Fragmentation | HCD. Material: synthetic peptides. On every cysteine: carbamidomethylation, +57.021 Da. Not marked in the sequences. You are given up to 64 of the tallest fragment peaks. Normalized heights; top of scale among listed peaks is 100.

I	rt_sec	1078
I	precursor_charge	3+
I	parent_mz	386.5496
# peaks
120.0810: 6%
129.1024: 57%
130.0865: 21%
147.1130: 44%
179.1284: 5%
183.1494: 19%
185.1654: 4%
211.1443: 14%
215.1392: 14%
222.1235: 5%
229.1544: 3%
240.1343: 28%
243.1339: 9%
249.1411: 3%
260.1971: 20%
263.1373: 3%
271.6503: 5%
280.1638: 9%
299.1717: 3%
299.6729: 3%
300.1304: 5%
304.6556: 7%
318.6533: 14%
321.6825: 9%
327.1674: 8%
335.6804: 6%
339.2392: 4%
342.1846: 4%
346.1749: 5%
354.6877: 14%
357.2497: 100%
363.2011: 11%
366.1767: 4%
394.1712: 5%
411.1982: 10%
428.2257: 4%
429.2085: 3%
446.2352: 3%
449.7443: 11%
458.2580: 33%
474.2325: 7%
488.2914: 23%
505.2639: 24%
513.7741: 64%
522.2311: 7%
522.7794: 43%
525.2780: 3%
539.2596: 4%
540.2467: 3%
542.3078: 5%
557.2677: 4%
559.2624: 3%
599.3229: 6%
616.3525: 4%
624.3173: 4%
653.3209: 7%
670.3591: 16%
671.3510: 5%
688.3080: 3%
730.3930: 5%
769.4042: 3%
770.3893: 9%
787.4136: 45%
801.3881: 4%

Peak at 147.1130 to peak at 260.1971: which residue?
It works out to 113.0841, which fits leucine or isoleucine (L/I) (residue mass 113.0841).

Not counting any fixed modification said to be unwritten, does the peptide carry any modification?
Nope.

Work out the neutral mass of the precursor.
A neutral mass of 1156.627 Da follows from (m/z − 1.00728) × 3.

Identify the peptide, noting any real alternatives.
IEKGNQMPLK (near certain)

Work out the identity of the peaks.
y1-H2O+ (129.10), y1-NH3+ (130.09), y1+ (147.11), y3++ (179.13), internal PL-CO (183.15), internal PL (211.14), a2+ (215.14), b2+ (243.13), y2+ (260.20), b5-NH3++ (263.14), b5++ (271.65), internal GNQ (300.13), b6-NH3++ (327.17), b6++ (335.68), y3-H2O+ (339.24), internal MPL (342.18), y3+ (357.25), internal KGNQ (428.23), internal EKGN (429.21), y8-NH3++ (449.74), y8++ (458.26), y4+ (488.29), y9-H2O++ (513.77), y9++ (522.78), y5-NH3+ (599.32), y5+ (616.35), b6-NH3+ (653.32), b6+ (670.36), y6+ (730.39), y7-NH3+ (770.39), y7+ (787.41), b7+ (801.39)

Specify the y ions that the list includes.
y1, y2, y3, y4, y5, y6, y7, y8 and y9.

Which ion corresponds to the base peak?
Ion y3+ is the peak at m/z 357.2497: the last 3 residues (PLK), charge 1+.

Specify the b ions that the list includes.
b2, b5, b6 and b7.